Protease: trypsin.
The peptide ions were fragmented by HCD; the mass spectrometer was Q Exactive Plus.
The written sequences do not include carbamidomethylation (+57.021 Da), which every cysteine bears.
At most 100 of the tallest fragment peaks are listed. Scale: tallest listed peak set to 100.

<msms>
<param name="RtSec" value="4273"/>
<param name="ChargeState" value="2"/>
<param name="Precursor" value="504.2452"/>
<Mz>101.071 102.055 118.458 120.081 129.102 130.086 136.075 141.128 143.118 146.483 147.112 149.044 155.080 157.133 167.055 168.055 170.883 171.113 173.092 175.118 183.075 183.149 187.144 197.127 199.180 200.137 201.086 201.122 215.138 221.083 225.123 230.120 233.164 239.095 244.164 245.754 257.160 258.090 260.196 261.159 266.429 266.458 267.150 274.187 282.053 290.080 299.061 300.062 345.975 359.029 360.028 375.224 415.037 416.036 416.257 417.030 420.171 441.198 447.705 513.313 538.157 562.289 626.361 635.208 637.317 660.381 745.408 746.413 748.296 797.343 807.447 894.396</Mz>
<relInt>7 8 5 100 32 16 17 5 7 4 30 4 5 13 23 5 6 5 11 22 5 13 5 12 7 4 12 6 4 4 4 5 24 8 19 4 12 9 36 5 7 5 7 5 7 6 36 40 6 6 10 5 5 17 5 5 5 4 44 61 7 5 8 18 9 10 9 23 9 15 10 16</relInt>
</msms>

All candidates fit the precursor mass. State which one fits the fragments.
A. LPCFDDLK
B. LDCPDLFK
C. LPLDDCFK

Result: A, LPCFDDLK. Matching b and y ions: 8 for A, 3 for B and 4 for C.

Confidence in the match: very high
Marked peaks: Imm-F at 120.08 | y1-H2O at 129.10 | y1-NH3 at 130.09 | y1 at 147.11 | a2 at 183.15 | y2 at 260.20 | y3 at 375.22 | y7²⁺ at 447.71 | int. CFDD at 538.16 | int. PCFDD at 635.21 | y5 at 637.32 | b6 at 748.30 | y6 at 797.34 | y7 at 894.40